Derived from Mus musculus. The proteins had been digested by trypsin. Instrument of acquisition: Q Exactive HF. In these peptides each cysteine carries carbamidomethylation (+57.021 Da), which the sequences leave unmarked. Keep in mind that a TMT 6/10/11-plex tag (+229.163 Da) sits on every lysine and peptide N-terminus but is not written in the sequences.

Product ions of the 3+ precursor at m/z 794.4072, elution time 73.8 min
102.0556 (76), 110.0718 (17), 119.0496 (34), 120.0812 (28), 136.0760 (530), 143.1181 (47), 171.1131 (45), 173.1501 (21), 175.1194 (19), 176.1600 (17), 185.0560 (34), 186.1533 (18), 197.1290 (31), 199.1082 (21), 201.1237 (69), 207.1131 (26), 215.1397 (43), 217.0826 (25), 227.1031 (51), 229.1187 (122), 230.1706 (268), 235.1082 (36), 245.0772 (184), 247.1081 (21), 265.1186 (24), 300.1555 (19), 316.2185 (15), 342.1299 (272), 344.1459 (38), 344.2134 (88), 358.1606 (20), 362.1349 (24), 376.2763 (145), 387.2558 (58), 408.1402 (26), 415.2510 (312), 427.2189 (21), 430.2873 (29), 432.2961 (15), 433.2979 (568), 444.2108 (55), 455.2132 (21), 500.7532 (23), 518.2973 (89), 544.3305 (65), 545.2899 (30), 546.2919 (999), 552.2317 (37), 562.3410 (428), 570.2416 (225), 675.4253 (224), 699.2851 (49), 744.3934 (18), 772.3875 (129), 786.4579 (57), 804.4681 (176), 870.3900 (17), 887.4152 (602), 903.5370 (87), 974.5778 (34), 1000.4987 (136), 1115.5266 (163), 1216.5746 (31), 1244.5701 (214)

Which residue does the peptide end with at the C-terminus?
Lysine (K).

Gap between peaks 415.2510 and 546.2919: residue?
The two peaks differ by 131.0409; this matches methionine (M), residue mass 131.0405.

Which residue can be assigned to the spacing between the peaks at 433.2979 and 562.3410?
The gap comes to 129.0431. The residue that fits is glutamate (E), residue mass 129.0426.

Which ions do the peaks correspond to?
102.0556,immonium E
136.0760,immonium Y
143.1181,AV-28 internal
171.1131,AV internal
199.1082,PE-28 internal
201.1237,DI-28 internal
207.1131,YA-28 internal
217.0826,ED-28 internal
227.1031,PE internal
229.1187,DI internal
230.1706,intact tag
235.1082,YA internal
245.0772,ED internal
300.1555,AVE internal
316.2185,a1
342.1299,PED internal
344.1459,DID internal
344.2134,b1
358.1606,EDI internal
376.2763,y1
387.2558,a2
408.1402,DEY internal
415.2510,b2
433.2979,y2
455.2132,PEDI internal
518.2973,a3
544.3305,y3-18
546.2919,b3
562.3410,y3
570.2416,PEDID internal
675.4253,y4
699.2851,PEDIDE internal
744.3934,a5
772.3875,b5
786.4579,y5-18
804.4681,y5
870.3900,b6-17
887.4152,b6
903.5370,y6
974.5778,y7
1000.4987,b7
1115.5266,b8
1216.5746,a9
1244.5701,b9

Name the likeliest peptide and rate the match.
NAMPEDIDEYAVEIEGK, 99%

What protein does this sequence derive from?
Titin (Ttn, A2ASS6), residues 13157 to 13173.

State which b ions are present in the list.
b1, b2, b3, b5, b6, b7, b8 and b9.

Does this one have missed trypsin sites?
No site was missed.